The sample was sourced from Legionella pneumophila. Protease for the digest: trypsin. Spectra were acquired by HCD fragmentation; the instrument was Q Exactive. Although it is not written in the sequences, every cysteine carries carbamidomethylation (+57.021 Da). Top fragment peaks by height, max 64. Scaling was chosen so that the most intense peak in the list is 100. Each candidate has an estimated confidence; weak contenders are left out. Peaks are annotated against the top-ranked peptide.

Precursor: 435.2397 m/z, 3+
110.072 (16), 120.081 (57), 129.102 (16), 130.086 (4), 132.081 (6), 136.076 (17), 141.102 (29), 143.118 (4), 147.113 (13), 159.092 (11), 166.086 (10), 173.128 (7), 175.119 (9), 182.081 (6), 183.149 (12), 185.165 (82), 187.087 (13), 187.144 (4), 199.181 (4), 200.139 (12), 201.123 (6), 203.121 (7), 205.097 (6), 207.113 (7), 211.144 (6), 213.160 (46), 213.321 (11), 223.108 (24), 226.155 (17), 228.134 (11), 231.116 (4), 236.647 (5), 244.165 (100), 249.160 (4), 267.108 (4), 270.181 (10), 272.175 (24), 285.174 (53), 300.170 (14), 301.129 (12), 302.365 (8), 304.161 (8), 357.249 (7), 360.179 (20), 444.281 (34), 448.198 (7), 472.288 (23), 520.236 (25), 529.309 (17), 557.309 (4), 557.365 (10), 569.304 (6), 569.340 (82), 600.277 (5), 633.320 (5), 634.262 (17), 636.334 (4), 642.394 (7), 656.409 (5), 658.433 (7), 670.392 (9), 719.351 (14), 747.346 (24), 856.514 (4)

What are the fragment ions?
imm H = 110.072, imm F = 120.081, y1-H2O+ = 129.102, y1-NH3+ = 130.086, imm Y = 136.076, y1+ = 147.113, y2-H2O+ = 226.155, y2+ = 244.165, y5-H2O++ = 270.181, y3+ = 357.249, y4+ = 444.281, b3+ = 448.198, y5+ = 557.365, b5+ = 634.262, a6+ = 719.351, b6+ = 747.346, y8+ = 856.514

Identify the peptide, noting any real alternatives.
FYHEGLISLPK
Estimated probability: 99%
Could also be: nothing close

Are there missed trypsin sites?
No, none.

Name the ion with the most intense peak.
m/z 244.165 is y2+: the last 2 residues (PK), charge 1+.

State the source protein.
Dot/Icm T4SS effector Lem28 (lem28, A0AAN5PGV2), residues 298 to 308; the same sequence is also encoded elsewhere (other genes: 2).